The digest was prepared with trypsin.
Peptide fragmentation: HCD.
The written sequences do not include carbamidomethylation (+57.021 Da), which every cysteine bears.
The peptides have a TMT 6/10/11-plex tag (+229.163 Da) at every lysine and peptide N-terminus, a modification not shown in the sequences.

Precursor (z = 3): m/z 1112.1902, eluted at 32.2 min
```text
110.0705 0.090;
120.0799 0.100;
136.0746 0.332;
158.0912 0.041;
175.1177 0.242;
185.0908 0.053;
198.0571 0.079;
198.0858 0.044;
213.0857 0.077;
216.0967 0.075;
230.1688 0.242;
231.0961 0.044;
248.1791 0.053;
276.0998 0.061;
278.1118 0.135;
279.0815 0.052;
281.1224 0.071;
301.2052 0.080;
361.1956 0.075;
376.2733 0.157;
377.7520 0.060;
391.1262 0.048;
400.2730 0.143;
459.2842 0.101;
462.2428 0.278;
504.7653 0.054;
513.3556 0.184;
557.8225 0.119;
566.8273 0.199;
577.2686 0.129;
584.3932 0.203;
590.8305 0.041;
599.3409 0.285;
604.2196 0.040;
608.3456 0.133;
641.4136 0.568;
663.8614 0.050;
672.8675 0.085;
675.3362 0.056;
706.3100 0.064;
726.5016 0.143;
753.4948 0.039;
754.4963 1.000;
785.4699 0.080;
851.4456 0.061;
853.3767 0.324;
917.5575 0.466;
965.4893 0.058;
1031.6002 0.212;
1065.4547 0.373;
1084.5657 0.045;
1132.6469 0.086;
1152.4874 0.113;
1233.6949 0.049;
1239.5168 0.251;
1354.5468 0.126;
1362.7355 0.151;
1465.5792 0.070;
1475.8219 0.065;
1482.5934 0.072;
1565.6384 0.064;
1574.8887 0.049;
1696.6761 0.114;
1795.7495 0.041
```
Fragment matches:
120.08: F immonium
136.07: Y immonium
158.09: y1-NH3+
175.12: y1+
185.09: internal SP
198.09: internal NT-H2O
213.09: internal PD
216.10: internal NT
230.17: whole tag
231.10: internal TE
276.10: internal M(ox)Q
278.11: internal YN
279.08: internal MM(ox)
301.21: b1+
361.20: y2+
391.13: internal M(ox)QD
400.27: b2+
462.24: y3+
513.36: b3+
577.27: y4+
584.39: b4+
604.22: internal PDFED
641.41: b5+
706.31: y5+
726.50: a6+
754.50: b6+
853.38: y6+
917.56: b7+
1031.60: b8+
1065.45: y8+
1132.65: b9+
1152.49: y9+
1233.69: b10+
1239.52: y10+
1354.55: y11+
1362.74: b11+
1465.58: y12-NH3+
1475.82: b12+
1482.59: y12+
1565.64: y13-CH4SO+
1574.89: b13+
1696.68: y14-CH4SO+
1795.75: y15-CH4SO+
Assignment: AVLAGIYNTTELVMM(ox)QDSSPDFEDTWR, possible; alternatively AVLAGIYNTTELVM(ox)MQDSSPDFEDTWR, possible
Precursor neutral mass: 3333.549 Da